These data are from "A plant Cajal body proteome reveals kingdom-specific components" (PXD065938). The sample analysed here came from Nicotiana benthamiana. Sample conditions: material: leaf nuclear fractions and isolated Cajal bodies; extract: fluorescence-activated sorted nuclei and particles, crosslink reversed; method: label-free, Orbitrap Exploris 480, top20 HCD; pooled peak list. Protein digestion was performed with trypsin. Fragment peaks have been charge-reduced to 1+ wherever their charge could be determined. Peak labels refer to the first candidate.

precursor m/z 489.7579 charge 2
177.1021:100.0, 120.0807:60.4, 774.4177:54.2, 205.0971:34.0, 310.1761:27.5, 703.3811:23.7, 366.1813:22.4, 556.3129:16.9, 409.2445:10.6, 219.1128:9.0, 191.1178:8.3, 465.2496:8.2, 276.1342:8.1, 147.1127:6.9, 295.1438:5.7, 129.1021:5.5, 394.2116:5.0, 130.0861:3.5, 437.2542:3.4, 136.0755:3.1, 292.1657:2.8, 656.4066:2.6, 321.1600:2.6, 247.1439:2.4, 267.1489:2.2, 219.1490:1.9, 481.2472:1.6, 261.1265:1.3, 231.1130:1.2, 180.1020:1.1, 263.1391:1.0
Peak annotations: y1 +K at 147.1127, y2 +Y at 310.1761, y3 +V at 409.2445, y4 +F at 556.3129, y5 +F at 703.3811, y6 +A at 774.4177, b2 +GF at 205.0971, b3 +A at 276.1342, y1-H2O at 129.1021, y1-NH3 at 130.0861, y2-H2O at 292.1657, a2 at 177.1021, prec-NH3^2 at 481.2472, internal FA-CO at 191.1178, internal FA at 219.1128, internal FV-CO at 219.1490, internal FV at 247.1439, internal VY at 263.1391, internal FF-CO at 267.1489, internal FF at 295.1438, internal FAF at 366.1813, internal FFV at 394.2116, internal AFFV at 465.2496, immonium F at 120.0807, immonium Y at 136.0755
Ranking:
1) GFAFFVYK [near certain, 99%]
Modified residues: none | Formula: C52H67N9O10 | Precursor mass error: +0.2 ppm | Matched intensity: 97% | Backbone bonds with an ion: 6 of 7 | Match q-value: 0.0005 | Stretches of unproven order: G1-F2